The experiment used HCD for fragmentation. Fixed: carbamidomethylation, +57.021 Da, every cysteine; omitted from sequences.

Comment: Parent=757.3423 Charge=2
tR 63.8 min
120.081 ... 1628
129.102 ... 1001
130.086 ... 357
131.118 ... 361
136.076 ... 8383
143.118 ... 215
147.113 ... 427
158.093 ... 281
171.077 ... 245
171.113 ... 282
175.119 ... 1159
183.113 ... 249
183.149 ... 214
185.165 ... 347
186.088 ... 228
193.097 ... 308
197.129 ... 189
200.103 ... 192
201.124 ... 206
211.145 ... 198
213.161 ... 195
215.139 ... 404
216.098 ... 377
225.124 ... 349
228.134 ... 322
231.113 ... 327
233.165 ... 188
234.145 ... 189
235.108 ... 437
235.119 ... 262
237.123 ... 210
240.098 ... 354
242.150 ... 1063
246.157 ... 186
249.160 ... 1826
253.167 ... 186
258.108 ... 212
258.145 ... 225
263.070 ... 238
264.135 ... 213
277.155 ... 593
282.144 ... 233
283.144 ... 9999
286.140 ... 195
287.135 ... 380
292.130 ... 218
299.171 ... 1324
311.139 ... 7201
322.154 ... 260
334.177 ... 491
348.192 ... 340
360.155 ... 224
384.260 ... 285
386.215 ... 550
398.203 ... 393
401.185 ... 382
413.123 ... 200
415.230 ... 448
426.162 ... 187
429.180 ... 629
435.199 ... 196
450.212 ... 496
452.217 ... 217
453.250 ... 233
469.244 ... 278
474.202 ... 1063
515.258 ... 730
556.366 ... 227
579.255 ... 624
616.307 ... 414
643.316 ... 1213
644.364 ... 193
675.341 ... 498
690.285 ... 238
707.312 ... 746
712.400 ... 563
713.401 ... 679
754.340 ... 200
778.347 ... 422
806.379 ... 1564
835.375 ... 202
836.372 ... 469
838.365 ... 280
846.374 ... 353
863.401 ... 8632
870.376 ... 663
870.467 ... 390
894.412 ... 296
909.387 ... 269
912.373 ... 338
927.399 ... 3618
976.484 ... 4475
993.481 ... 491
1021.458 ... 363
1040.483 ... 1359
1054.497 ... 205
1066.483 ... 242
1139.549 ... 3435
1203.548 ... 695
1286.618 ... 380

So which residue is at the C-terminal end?
Residue: arginine (R).

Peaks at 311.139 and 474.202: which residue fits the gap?
Observed 163.063, residue mass 163.063, matched to tyrosine (Y).

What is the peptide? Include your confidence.
YFYLGYQEQM[Oxidation]R
Confidence: almost certain, 99%
Close rivals: none close

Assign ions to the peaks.
283.144	a2
863.401	y7-CH4SO
136.076	imm. Y
311.139	b2
976.484	y8-CH4SO
927.399	y7
1139.549	y9-CH4SO
249.160	YL-CO internal
120.081	imm. F
806.379	y6-CH4SO
1040.483	y8
643.316	y5-CH4SO
175.119	y1
474.202	b3
707.312	y5
515.258	y4-CH4SO
1203.548	y9
870.376	y6
579.255	y4
277.155	YL internal
386.215	y3-CH4SO
450.212	y3
334.177	YLG internal
1286.618	y10-CH4SO
240.098	QE-H2O internal
171.113	LG internal
158.093	y1-NH3
909.387	y7-H2O
322.154	y2
690.285	y5-NH3
292.130	YQ internal
143.118	LG-CO internal
264.135	YQ-CO internal
258.108	QE internal

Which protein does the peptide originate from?
Tetratricopeptide repeat protein 38 (TTC38, Q5R3I4), residues 152 to 162.

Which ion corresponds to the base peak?
m/z 283.144 is labelled a2, which refers to the first 2 residues (YF), charge 1+, minus CO.

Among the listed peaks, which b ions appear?
b2 and b3.